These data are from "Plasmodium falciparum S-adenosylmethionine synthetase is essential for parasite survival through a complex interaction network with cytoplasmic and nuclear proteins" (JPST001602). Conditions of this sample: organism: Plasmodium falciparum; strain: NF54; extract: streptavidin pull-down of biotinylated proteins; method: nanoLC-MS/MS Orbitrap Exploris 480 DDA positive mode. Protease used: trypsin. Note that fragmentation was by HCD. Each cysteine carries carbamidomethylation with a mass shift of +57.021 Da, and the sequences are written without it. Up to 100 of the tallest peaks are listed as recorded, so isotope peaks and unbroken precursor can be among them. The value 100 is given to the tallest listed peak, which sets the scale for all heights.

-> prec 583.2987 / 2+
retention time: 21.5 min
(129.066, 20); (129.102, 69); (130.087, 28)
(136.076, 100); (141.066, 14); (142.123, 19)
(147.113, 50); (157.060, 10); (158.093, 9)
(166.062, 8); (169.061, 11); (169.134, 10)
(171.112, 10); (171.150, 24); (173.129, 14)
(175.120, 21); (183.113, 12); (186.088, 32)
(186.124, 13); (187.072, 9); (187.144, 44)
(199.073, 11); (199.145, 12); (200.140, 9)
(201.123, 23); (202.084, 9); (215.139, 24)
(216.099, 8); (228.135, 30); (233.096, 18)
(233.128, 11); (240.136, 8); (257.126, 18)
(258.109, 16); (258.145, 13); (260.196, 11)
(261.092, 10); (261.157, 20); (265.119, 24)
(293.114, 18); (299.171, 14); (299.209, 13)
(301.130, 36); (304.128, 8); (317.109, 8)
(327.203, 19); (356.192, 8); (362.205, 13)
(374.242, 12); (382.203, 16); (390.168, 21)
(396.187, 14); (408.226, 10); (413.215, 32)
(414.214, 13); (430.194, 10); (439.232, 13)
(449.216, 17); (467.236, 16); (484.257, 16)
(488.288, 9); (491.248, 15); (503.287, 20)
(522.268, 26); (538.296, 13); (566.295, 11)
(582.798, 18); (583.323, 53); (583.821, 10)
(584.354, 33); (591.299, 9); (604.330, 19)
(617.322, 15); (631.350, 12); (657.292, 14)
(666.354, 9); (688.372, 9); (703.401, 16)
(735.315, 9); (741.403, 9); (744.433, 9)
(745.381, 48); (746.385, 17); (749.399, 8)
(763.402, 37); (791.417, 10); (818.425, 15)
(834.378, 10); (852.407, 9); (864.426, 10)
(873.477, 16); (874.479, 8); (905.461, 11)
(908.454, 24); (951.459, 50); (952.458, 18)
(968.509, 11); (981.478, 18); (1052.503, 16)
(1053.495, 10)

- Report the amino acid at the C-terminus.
  K, that is, lysine.

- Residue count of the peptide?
  10 residues.

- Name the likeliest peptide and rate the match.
  - LTSDNINFNK | very strong

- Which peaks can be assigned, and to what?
  129.10 y1-18, 951.46 y8, 147.11 y1, 187.14 a2, 130.09 y1-17, 522.27 y4, 215.14 b2, 261.16 y2, 952.46 y8 13C, 1052.50 y9, 864.43 y7, 408.23 y3, 749.40 y6
Further peaks fit a co-eluting peptide: YHINENTDPYEINK (3+, m/z 583.94): 301.13 b2, 374.24 y3, 414.21 b3, 503.29 y4, 763.40 y6